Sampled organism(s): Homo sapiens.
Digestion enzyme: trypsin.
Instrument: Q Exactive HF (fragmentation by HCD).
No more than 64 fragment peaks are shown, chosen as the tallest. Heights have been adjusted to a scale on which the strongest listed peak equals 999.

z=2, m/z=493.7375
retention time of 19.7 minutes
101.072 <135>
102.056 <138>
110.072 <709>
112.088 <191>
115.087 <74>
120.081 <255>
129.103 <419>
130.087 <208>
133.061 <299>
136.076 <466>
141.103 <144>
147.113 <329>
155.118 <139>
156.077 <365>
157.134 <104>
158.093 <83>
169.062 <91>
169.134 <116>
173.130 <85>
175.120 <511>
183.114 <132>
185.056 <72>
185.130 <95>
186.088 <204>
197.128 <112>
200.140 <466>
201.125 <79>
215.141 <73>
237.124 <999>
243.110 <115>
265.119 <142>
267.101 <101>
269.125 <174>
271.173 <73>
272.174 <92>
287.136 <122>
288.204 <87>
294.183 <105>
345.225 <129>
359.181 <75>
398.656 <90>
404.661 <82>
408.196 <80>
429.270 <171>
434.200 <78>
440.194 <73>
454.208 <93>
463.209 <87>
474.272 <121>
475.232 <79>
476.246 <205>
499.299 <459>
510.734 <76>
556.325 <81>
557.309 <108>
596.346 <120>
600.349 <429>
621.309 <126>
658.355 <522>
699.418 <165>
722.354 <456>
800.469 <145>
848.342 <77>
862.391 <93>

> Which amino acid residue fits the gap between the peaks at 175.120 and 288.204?
The distance between the peaks is 113.084, which fits the residue mass of leucine or isoleucine (L/I), 113.084.

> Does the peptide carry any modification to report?
Yes, it has oxidation on M4.

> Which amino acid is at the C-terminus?
Arginine, i.e. R.

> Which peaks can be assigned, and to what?
| m/z | ion |
|---|---|
| 175.120 | y1 +R |
| 288.204 | y2 +I |
| 345.225 | y3 +G |
| 474.272 | y4 +E |
| 621.309 | y5 +M[Oxidation] |
| 722.354 | y6 +T |
| 265.119 | b2 +TY |
| 158.093 | y1-17 |
| 557.309 | y5-64 |
| 658.355 | y6-64 |
| 237.124 | a2 |
| 102.056 | imm E |
| 112.088 | imm R-17 |
| 136.076 | imm Y |

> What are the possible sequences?
TYTM[Oxidation]EGIR
Confidence: 99%

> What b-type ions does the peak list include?
b2.

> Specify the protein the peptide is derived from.
Kinesin-like protein KIF3B (KIF3B, O15066), residues 103 to 110.